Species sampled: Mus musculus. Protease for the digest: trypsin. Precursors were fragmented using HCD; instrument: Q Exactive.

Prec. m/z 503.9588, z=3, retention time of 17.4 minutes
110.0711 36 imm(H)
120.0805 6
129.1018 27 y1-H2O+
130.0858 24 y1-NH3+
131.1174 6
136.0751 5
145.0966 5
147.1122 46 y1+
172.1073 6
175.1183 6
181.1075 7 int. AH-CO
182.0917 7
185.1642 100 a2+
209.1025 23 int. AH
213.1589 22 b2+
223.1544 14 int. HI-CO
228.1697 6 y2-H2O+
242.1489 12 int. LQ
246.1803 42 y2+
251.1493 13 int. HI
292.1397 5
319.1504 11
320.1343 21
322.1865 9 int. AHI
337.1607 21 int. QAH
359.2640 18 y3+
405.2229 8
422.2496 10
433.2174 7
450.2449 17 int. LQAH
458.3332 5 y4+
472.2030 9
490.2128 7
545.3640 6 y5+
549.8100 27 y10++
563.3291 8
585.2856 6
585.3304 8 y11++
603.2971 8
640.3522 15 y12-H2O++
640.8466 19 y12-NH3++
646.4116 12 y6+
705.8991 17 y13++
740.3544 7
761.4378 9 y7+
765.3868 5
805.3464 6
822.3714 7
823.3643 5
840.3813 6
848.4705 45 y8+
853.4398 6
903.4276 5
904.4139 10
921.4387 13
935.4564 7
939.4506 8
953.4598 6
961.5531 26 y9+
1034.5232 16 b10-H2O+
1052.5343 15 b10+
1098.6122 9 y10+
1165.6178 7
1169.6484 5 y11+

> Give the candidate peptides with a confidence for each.
VLQAHISDTSVIVK
Estimated confidence: almost certain, 99%